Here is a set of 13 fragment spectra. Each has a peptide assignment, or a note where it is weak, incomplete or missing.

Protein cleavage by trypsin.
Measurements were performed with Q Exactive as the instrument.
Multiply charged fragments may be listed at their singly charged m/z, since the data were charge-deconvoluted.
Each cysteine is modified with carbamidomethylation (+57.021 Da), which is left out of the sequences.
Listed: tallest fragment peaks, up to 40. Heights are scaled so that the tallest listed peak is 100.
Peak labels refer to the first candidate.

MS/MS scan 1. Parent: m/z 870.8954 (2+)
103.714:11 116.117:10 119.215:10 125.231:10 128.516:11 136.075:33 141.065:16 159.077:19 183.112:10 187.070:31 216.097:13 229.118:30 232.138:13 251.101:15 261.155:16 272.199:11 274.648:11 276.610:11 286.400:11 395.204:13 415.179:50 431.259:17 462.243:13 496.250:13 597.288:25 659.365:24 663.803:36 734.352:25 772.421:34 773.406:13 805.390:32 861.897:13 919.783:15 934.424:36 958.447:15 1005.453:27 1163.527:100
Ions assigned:
mz,ion
232.138,y2
395.204,y3
496.250,y4
597.288,y5
734.352,y6
805.390,y7
934.424,y8
1005.453,y9
1163.527,y11
663.803,y12++
187.070,b2
415.179,b4
159.077,a2
861.897,precursor-H2O++
229.118,internal DI
136.075,imm(Y)
Best match: ADIDYGTAEAHTTYGR
Match probability: 99%
Other possibilities: none
Precursor mass error: +0.7 ppm; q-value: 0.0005; Observed mass: 1739.776 Da; Residues the ladder does not order: A1-D2, I3-D4, G6-T7, G15-R16

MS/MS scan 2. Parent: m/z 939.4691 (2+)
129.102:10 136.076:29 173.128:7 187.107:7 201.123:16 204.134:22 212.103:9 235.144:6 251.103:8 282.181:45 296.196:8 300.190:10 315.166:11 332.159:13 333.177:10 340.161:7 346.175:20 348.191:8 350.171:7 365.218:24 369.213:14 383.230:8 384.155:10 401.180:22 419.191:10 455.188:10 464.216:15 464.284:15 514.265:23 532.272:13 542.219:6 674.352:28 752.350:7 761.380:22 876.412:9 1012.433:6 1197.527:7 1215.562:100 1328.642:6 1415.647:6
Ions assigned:
mz,ion
204.134,y2
333.177,y3
464.216,y4
674.352,y6
761.380,y7
876.412,y8
1215.562,y11
1328.642,y12
201.123,b2
300.190,b3
129.102,y1-H2O
187.107,y2-NH3
315.166,y3-H2O
282.181,b3-H2O
532.272,b5-H2O
173.128,a2
212.103,internal PN
251.103,internal YS
332.159,internal SVY-H2O
340.161,internal PNQ
350.171,internal SVY
455.188,internal PNQD
542.219,internal PNQDS
136.076,imm(Y)
Best match: LSVYSLPNQDSPLMEGK
Match probability: 99%
Other possibilities: none
Precursor mass error: -0.2 ppm; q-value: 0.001; Observed mass: 1876.924 Da; Residues the ladder does not order: L1-S2, Y4-S5, P7-Q9, P12-L13, G16-K17

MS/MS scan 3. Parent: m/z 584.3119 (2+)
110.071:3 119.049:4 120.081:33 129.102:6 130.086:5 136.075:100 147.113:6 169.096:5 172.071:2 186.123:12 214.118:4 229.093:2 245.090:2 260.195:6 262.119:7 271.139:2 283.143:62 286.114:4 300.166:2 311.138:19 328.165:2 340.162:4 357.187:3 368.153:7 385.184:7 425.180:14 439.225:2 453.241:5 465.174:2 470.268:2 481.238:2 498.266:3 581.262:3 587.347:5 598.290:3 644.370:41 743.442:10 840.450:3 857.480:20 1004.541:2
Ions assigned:
mz,ion
147.113,y1
260.195,y2
587.347,y6
644.370,y7
743.442,y8
857.480,y9
1004.541,y10
311.138,b2
425.180,b3
581.262,b5
129.102,y1-H2O
130.086,y1-NH3
840.450,y9-NH3
283.143,a2
172.071,internal GN
186.123,internal NV-CO
214.118,internal NV
229.093,internal GGN
262.119,internal FN
271.139,internal NVG
286.114,internal GGGN
120.081,imm(F)
136.075,imm(Y)
Best match: YFNVGGGNVLK
Match probability: 99%
Other possibilities: none
Precursor mass error: +0.7 ppm; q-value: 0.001; Observed mass: 1166.609 Da; Residues the ladder does not order: G6-V9

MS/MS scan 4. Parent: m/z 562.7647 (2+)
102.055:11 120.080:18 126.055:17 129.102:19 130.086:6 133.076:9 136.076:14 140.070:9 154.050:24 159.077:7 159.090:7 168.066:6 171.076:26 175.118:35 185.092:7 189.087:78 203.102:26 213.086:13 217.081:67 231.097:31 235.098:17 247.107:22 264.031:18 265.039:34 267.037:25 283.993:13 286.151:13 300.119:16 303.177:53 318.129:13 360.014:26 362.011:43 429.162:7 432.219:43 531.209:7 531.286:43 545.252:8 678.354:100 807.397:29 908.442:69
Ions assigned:
mz,ion
175.118,y1
303.177,y2
432.219,y3
531.286,y4
678.354,y5
807.397,y6
908.442,y7
217.081,b2
318.129,b3
286.151,y2-NH3
300.119,b3-H2O
429.162,b4-H2O
189.087,a2
203.102,internal ET-CO
213.086,internal ET-H2O
231.097,internal ET
102.055,imm(E)
120.080,imm(F)
Best match: SETEFVEQR
Match probability: 99%
Other possibilities: none
Precursor mass error: +0.2 ppm; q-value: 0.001; Observed mass: 1123.515 Da; Residues the ladder does not order: S1-E2

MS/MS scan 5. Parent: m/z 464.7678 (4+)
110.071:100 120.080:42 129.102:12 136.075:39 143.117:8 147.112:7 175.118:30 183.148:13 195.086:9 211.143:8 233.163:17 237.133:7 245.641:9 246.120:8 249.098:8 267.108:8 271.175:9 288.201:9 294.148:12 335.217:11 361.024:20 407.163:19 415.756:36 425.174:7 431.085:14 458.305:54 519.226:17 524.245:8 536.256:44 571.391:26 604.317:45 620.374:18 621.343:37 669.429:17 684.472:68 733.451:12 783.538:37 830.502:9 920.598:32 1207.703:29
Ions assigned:
mz,ion
175.118,y1
288.201,y2
458.305,y4
571.391,y5
684.472,y6
783.538,y7
920.598,y8
1207.703,y11
536.256,b5
271.175,y2-NH3
519.226,b5-NH3
143.117,a2
195.086,internal GH
237.133,internal HV
249.098,internal EH-H2O
267.108,internal EH
425.174,internal GTEH
110.071,imm(H)
Best match: LGHNNIGTEHVLLGLIR
Match probability: 99%
Other possibilities: none
Precursor mass error: -0.4 ppm; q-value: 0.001; Observed mass: 1855.042 Da; Residues the ladder does not order: L1-N5, G7-E9, G14-L15

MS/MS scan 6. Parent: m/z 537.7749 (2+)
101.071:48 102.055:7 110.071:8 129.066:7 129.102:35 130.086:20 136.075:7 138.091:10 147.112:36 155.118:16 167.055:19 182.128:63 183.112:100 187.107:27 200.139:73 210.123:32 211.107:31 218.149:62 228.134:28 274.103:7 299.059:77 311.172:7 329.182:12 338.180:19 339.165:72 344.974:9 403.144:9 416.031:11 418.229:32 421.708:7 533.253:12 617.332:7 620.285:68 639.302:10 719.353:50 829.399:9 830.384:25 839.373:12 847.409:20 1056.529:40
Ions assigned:
mz,ion
147.112,y1
218.149,y2
418.229,y4
533.253,y5
620.285,y6
719.353,y7
847.409,y8
228.134,b2
129.102,y1-H2O
130.086,y1-NH3
329.182,y3-H2O
829.399,y8-H2O
830.384,y8-NH3
210.123,b2-H2O
211.107,b2-NH3
338.180,b3-H2O
339.165,b3-NH3
639.302,b6-H2O
101.071,a1
200.139,a2
187.107,internal VS
274.103,internal SDA
403.144,internal SDAE
102.055,imm(E)
Best match: QVQVSDAEAK
Match probability: 99%
Other possibilities: none
Precursor mass error: -0.1 ppm; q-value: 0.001; Observed mass: 1073.535 Da; Residues the ladder does not order: Q1-V2, A7-E8

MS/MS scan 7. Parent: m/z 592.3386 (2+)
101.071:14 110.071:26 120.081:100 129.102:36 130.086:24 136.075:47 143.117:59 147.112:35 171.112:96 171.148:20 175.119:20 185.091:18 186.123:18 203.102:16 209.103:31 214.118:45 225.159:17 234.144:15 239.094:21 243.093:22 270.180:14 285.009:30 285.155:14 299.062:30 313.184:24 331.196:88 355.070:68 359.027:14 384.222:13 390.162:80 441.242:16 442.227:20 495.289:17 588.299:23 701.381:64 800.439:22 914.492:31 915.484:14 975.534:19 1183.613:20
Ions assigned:
mz,ion
147.112,y1
234.144,y2
331.196,y3
588.299,y5
701.381,y6
914.492,y8
171.112,b2
270.180,b3
384.222,b4
129.102,y1-H2O
130.086,y1-NH3
313.184,y3-H2O
441.242,y4-H2O
442.227,y4-NH3
143.117,a2
185.091,internal PS
186.123,internal VN-CO
214.118,internal VN
285.155,internal AVN
101.071,imm(Q)
Best match: VAVNVLEQPSK
Match probability: 99%
Other possibilities: none
Precursor mass error: +1.5 ppm; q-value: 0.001; Observed mass: 1182.663 Da; Residues the ladder does not order: V1-A2, E7-Q8

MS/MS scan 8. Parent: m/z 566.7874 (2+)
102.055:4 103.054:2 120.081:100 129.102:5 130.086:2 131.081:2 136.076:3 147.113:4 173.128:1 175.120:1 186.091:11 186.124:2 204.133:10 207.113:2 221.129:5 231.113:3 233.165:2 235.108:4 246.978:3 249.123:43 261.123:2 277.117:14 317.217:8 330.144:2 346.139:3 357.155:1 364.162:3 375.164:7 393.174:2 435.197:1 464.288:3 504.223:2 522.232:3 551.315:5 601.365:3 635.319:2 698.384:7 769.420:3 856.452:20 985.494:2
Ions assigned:
mz,ion
147.113,y1
204.133,y2
317.217,y3
464.288,y4
551.315,y5
698.384,y6
769.420,y7
856.452,y8
985.494,y9
277.117,b2
129.102,y1-H2O
130.086,y1-NH3
186.124,y2-H2O
346.139,b3-H2O
249.123,a2
207.113,internal FS-CO
235.108,internal FS
393.174,internal SAFS
102.055,imm(E)
120.081,imm(F)
Best match: FESAFSFLGK
Match probability: 99%
Other possibilities: none
Precursor mass error: +0.2 ppm; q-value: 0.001; Observed mass: 1131.560 Da; Residues the ladder does not order: none

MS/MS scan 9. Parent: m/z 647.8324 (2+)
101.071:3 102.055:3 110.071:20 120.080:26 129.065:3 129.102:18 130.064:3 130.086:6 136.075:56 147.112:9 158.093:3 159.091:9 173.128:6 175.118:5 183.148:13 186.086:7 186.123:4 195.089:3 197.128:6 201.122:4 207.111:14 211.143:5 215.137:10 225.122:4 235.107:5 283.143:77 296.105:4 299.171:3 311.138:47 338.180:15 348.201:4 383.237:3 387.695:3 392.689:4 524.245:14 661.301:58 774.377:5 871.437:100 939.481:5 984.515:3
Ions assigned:
mz,ion
175.118,y1
338.180,y2
524.245,y4
661.301,y5
774.377,y6
387.695,y6++
871.437,y7
984.515,y8
311.138,b2
158.093,y1-NH3
939.481,b8-H2O
283.143,a2
183.148,internal IP-CO
195.089,internal HG
211.143,internal IP
348.201,internal PIH
102.055,imm(E)
110.071,imm(H)
120.080,imm(F)
136.075,imm(Y)
Best match: YFIPIHGEYR
Match probability: 99%
Other possibilities: none
Precursor mass error: -0.3 ppm; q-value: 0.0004; Observed mass: 1293.650 Da; Residues the ladder does not order: Y1-F2, G7-E8

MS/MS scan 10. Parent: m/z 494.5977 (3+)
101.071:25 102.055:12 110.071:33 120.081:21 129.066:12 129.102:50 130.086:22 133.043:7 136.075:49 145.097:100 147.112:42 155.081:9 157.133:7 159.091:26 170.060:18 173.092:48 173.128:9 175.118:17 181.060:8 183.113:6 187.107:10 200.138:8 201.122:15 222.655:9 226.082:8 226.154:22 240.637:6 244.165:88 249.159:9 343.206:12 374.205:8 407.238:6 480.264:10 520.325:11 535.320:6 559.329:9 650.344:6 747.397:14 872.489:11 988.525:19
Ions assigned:
mz,ion
147.112,y1
244.165,y2
173.092,b2
129.102,y1-H2O
130.086,y1-NH3
226.154,y2-H2O
155.081,b2-H2O
145.097,a2
407.238,internal HGVI
102.055,imm(E)
110.071,imm(H)
133.043,imm(C(cam))
Best match: TAECTGVHGVIIPK
Match probability: 60%
Other possibilities: none
Observed mass: 1480.771 Da

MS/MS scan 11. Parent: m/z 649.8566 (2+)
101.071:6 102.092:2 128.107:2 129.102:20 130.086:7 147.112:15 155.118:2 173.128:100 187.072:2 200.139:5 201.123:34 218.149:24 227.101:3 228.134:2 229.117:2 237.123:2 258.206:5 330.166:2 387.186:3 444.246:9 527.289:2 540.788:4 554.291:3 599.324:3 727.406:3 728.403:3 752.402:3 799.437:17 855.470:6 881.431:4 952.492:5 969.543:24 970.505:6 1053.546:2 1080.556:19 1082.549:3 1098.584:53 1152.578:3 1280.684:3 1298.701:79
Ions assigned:
mz,ion
147.112,y1
218.149,y2
444.246,y4
728.403,y6
799.437,y7
969.543,y9
1098.584,y10
599.324,y11++
201.123,b2
330.166,b3
387.186,b4
727.406,b7
855.470,b8
129.102,y1-H2O
130.086,y1-NH3
200.139,y2-H2O
554.291,y5-H2O
540.788,y10-H2O++
173.128,a2
1298.701,precursor
187.072,internal EG
227.101,internal PE
229.117,internal VE
101.071,imm(Q)
Best match: TVEGIARQPEAK
Match probability: 99%
Other possibilities: none
Precursor mass error: -0.3 ppm; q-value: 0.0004; Observed mass: 1297.699 Da; Residues the ladder does not order: P9-E10

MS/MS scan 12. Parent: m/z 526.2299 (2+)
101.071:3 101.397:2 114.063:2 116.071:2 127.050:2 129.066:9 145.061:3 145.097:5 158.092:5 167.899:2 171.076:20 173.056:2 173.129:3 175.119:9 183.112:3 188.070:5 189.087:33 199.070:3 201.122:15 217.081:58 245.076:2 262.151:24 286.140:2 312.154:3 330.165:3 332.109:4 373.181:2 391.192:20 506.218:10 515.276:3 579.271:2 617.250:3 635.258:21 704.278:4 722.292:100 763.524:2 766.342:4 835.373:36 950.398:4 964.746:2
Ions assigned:
mz,ion
175.119,y1
262.151,y2
391.192,y3
506.218,y4
635.258,y5
722.292,y6
835.373,y7
950.398,y8
217.081,b2
330.165,b3
158.092,y1-NH3
373.181,y3-H2O
617.250,y5-H2O
704.278,y6-H2O
199.070,b2-H2O
312.154,b3-H2O
189.087,a2
173.129,internal IS-CO
183.112,internal IS-H2O
201.122,internal IS
245.076,internal ED
332.109,internal SED
Best match: TDISEDESR
Match probability: 99%
Other possibilities: none
Precursor mass error: -1.2 ppm; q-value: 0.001; Observed mass: 1050.445 Da; Residues the ladder does not order: none

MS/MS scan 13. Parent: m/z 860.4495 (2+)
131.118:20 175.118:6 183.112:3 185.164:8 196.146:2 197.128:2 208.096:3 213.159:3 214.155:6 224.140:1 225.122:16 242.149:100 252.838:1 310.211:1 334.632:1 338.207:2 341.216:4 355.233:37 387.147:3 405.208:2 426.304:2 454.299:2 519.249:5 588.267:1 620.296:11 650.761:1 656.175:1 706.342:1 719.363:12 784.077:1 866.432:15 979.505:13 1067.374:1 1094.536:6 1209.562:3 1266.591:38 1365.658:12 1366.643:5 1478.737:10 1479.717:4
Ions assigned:
mz,ion
175.118,y1
405.208,y3
519.249,y4
620.296,y5
719.363,y6
866.432,y7
979.505,y8
1094.536,y9
1209.562,y10
1266.591,y11
1365.658,y12
1478.737,y13
242.149,b2
355.233,b3
454.299,b4
224.140,b2-H2O
225.122,b2-NH3
338.207,b3-NH3
214.155,a2
426.304,a4
185.164,internal LV-CO
213.159,internal LV
341.216,internal QLV
387.147,internal VGDD
Best match: IQLVGDDLFVTNTER
Match probability: 99%
Other possibilities: none
Precursor mass error: +0.3 ppm; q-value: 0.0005; Observed mass: 1718.884 Da; Residues the ladder does not order: I1-Q2, T13-E14